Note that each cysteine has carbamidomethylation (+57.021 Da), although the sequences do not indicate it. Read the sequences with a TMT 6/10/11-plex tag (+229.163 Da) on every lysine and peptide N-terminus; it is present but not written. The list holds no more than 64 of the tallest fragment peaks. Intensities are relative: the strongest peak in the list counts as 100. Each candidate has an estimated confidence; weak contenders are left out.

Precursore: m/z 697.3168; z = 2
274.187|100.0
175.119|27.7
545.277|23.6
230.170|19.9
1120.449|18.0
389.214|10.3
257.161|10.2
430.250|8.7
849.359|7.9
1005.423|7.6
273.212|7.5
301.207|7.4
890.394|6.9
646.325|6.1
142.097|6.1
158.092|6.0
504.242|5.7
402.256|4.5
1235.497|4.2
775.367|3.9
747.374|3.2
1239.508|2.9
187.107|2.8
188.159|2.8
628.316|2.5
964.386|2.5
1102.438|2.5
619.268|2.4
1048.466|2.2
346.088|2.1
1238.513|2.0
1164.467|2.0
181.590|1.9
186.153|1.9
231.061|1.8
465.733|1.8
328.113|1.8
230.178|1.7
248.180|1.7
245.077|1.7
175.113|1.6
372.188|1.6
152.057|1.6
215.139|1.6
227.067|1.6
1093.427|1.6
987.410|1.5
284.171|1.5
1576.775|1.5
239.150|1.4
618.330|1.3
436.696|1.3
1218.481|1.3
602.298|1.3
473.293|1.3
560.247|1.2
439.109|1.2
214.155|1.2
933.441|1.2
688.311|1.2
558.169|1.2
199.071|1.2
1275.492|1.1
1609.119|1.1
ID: AEDTEDDDVR, confident
Modifications: only the fixed ones | Precursor error: -1.2 ppm | Matched intensity: 84% | Cleavages seen: 9 of 9 | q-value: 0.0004 | Source protein: HIRA interacting protein 3 (Hirip3, E9PSX7) | Species: Rattus norvegicus | Observed mass: 1392.619 Da | Order taken from the database: none
Annotated peaks: 175.119 (y1), 274.187 (y2), 389.214 (y3), 504.242 (y4), 619.268 (y5), 849.359 (y7), 964.386 (y8), 1093.427 (y9), 301.207 (b1), 430.250 (b2), 545.277 (b3), 646.325 (b4), 775.367 (b5), 890.394 (b6), 1005.423 (b7), 1120.449 (b8), 158.092 (y1-NH3), 257.161 (y2-NH3), 372.188 (y3-NH3), 628.316 (b4-H2O), 987.410 (b7-H2O), 1102.438 (b8-H2O), 273.212 (a1), 402.256 (a2), 618.330 (a4), 747.374 (a5), 688.311 (parent-H2O²⁺), 227.067 (ED-H2O internal), 231.061 (DD internal), 245.077 (ED internal), 346.088 (DDD internal), 230.170 (whole tag)

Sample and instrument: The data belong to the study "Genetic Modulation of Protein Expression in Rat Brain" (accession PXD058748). The sample was obtained from Rattus norvegicus. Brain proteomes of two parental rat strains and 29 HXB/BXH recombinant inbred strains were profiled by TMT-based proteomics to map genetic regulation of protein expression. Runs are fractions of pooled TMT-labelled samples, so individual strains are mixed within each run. The sample: material: whole brain. The protease here was trypsin. Instrument: Orbitrap Fusion; fragmentation: HCD.